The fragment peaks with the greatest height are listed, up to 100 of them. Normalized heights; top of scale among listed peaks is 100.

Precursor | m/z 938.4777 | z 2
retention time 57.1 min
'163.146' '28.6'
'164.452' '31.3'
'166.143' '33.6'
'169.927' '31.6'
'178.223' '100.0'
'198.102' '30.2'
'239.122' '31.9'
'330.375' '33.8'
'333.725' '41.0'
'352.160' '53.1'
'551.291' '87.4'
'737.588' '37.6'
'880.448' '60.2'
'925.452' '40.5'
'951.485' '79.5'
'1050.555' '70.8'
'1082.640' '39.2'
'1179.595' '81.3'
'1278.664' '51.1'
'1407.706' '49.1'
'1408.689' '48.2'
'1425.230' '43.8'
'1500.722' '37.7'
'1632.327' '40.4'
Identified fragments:
* 551.29 = y5
* 1179.60 = y11
* 951.49 = y9
* 1050.56 = y10
* 880.45 = y8
* 352.16 = b4-H2O
* 1278.66 = y12
* 1407.71 = y13
* 925.45 = b9
Proposed sequence: GNPTVEVEVALTDGTFAR (probable)
Modifications: none
Precursor mass error: +1.8 ppm
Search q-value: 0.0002
Source protein: Enolase (eno, A0R3B8)
Position in protein: 17-34
Species: Mycolicibacterium smegmatis
Observed mass: 1874.941 Da

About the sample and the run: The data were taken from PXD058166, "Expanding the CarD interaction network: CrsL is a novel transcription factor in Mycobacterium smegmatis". Sample origin: Mycolicibacterium smegmatis. FLAG pull-downs were used to find interaction partners of the essential transcription factor CarD and of ApeB in Mycobacterium smegmatis. Eluates from CarD-FLAG, ApeB-FLAG and untagged wild-type strains were analysed at exponential and stationary growth phase, one run each. Experimental condition: material: cells; genotype: CarD-FLAG; treatment: anhydrotetracycline induction; dose: 1 ng/mL anhydrotetracycline; time: stationary phase (24 h); medium: Middlebrook 7H9 with 0.2% glycerol and 0.05% Tween 80; extract: anti-FLAG immunoprecipitation eluate. Peptides were produced with trypsin as the protease. Acquisition: HCD on Orbitrap Fusion Lumos.